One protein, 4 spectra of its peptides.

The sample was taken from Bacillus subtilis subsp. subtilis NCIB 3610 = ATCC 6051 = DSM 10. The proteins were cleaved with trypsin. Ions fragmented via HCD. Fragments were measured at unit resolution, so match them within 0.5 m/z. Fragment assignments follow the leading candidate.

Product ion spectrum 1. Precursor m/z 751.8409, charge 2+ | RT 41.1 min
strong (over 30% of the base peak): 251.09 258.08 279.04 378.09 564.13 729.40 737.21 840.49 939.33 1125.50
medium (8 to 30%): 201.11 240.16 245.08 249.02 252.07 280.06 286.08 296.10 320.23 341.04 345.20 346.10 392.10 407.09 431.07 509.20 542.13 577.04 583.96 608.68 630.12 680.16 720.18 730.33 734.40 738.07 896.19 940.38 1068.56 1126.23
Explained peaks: y4 (509.20) | y7 (680.16) | y8 (840.49) | y9 (939.33) | y10 (1125.50) | b2 (279.04) | b3 (378.09) | b4 (564.13) | y3-NH3 (345.20) | a2 (251.09) | y9 isotope (940.38)
Top candidate: DYVWVC[Carbamidomethyl]GGGFQSK
Estimated confidence: very high, 99%

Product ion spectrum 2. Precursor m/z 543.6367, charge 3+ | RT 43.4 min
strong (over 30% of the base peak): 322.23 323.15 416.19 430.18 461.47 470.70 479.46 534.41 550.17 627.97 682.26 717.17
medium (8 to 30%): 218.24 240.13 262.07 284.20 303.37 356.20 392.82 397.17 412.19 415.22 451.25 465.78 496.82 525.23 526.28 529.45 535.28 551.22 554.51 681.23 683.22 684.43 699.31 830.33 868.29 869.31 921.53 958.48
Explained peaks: y2 (303.37) | y3 (416.19) | y6^2 (356.20) | y8 (921.53) | y8^2 (461.47) | y9^2 (496.82) | y10^2 (554.51) | y11^2 (627.97) | y12^2 (684.43) | b3 (262.07)
Top candidate: GGFLFDAPLSAHLKR
Estimated confidence: very high, 99%

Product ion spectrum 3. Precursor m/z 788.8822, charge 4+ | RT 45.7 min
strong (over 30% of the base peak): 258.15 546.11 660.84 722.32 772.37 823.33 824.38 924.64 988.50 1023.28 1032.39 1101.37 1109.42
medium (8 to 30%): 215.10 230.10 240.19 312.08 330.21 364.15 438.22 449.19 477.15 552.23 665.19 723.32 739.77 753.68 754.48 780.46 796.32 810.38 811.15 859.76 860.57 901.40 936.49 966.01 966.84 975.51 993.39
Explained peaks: y3 (438.22) | y4 (552.23) | y5 (665.19) | y6 (722.32) | y7 (823.33) | y8 (936.49) | y9 (993.39) | b2 (258.15) | b11^2 (660.84) | b12^2 (753.68) | b13^2 (810.38) | b14^2 (859.76) | b15^2 (924.64) | b17^2 (1032.39) | b19^3 (739.77) | b2-H2O (240.19) | a2 (230.10) | b16-H2O^2 or y25^3 (966.01) | b19^2 or b9-NH3 (1109.42) | y6 isotope (723.32) | y7 isotope (824.38)
Top candidate: AWLNC[Carbamidomethyl]HTDQGHWLVETNPGITGLNYQK
Estimated confidence: very high, 99%

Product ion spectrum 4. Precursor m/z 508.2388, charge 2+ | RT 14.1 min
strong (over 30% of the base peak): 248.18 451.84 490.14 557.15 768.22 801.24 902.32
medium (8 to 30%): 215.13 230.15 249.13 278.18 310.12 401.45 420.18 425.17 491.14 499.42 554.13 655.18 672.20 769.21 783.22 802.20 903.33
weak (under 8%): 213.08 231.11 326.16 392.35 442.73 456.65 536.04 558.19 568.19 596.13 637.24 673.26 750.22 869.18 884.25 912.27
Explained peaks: y2 (248.18) | y4 (420.18) | y5 (557.15) | y6 (672.20) | y7 (801.24) | y7^2 (401.45) | y8 (902.32) | y8^2 (451.84) | b2 (215.13) | b5 (596.13) | b7 (768.22) | b8 (869.18) | y2-H2O (230.15) | y6-NH3 (655.18) | y7-H2O (783.22) | y8-H2O (884.25) | y8-H2O^2 (442.73) | b3-H2O (326.16) | b7-H2O (750.22) | a5 (568.19) | parent-H2O^2 (499.42) | y5 isotope (558.19) | y6 isotope (673.26) | b7 isotope (769.21) | y7 isotope (802.20) | y8 isotope (903.33)
Top candidate: ITEDHGDTK
Estimated confidence: very high, 99%

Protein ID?
Putative sugar kinase YoaC (yoaC, O34861).

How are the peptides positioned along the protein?
ITEDHGDTK (267-275), AWLNCHTDQGHWLVETNPGITGLNYQK (278-304), GGFLFDAPLSAHLKR (350-364), DYVWVCGGGFQSK (395-407).

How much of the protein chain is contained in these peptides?
They cover 64 of 487 residues (13%).